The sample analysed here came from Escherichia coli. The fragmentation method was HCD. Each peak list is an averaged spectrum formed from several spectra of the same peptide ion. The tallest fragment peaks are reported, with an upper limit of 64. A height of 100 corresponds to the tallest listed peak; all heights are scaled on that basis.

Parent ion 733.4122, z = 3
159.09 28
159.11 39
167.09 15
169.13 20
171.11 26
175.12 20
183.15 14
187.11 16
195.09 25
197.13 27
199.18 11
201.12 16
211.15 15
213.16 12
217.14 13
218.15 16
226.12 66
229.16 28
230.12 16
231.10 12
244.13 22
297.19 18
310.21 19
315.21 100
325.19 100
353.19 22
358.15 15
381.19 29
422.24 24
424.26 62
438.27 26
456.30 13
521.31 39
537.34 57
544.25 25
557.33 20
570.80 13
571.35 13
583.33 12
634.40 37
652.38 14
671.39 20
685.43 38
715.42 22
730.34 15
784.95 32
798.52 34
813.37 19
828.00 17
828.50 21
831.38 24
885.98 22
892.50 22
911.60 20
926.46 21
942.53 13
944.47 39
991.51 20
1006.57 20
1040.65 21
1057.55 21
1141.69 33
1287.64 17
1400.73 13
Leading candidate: SVGHYWTLLTELLKEIPAK
Match confidence: 0.99
Runners-up: none in contention
Mods: none
Chemical formula: C104H164N24O28
Bonds covered: 16 of 18
Protein's organism: Escherichia coli
Stretches of unproven order: S1-V2, A18-K19
Explained peaks:
mz,ion
315.21,y3
226.12,b3-H2O
944.47,b8
159.11,a2
685.43,y6
798.52,y7
1141.69,y10
381.19,b4
159.09,immonium W
195.09,int GH
544.25,b5
831.38,b7
885.98,b15++
244.13,b3
353.19,a4
828.50,y14++ iso1
1057.55,b9
926.46,b8-H2O
1040.65,y9
1006.57,y17++
671.39,y17+++
557.33,y5
911.60,y8
813.37,b7-H2O
297.19,y3-H2O
1287.64,b11
828.00,y14++
187.11,b2
201.12,y2-NH3
218.15,y2
730.34,b6
167.09,int GH-CO
211.15,int IP
358.15,int GHY
183.15,int IP-CO
652.38,y16+++
570.80,b10-H2O++
942.53,b16++
1400.73,b12
456.30,y8++
571.35,y10++
231.10,int TE